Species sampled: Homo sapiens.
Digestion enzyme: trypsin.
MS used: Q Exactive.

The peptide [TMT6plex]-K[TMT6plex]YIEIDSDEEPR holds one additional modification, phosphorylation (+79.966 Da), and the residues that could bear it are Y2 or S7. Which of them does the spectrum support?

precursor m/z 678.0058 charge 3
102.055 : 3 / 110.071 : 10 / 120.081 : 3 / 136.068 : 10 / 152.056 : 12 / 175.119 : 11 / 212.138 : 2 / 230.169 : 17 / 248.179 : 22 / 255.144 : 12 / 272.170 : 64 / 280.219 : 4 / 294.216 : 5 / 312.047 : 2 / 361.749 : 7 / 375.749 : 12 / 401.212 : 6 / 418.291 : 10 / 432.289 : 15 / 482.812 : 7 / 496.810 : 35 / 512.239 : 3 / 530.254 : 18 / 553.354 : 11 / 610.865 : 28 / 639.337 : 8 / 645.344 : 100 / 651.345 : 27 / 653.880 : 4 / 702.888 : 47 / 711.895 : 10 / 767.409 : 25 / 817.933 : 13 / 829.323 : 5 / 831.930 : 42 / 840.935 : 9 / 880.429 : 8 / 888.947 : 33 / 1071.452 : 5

The modification resides on S7; written in full, [TMT6plex]-K[TMT6plex]YIEIDS[Phospho]DEEPR. Modification at S7 explains b3²⁺ at 432.289, b4²⁺ at 496.810 and b6²⁺ at 610.865; modification at Y2 does not.

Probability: 0.99
Explained peaks:
* 175.12 = y1
* 272.17 = y2
* 401.21 = y3
* 530.25 = y4
* 294.22 = b1²⁺
* 375.75 = b2²⁺
* 432.29 = b3²⁺
* 496.81 = b4²⁺
* 553.35 = b5²⁺
* 610.87 = b6²⁺
* 255.14 = y2-NH3
* 512.24 = y4-H2O
* 829.32 = y7-H3PO4
* 1071.45 = y9-H3PO4
* 702.89 = b8-H3PO4²⁺
* 767.41 = b9-H3PO4²⁺
* 831.93 = b10-H3PO4²⁺
* 645.34 = p-H3PO4³⁺
* 102.06 = imm E
* 230.17 = whole tag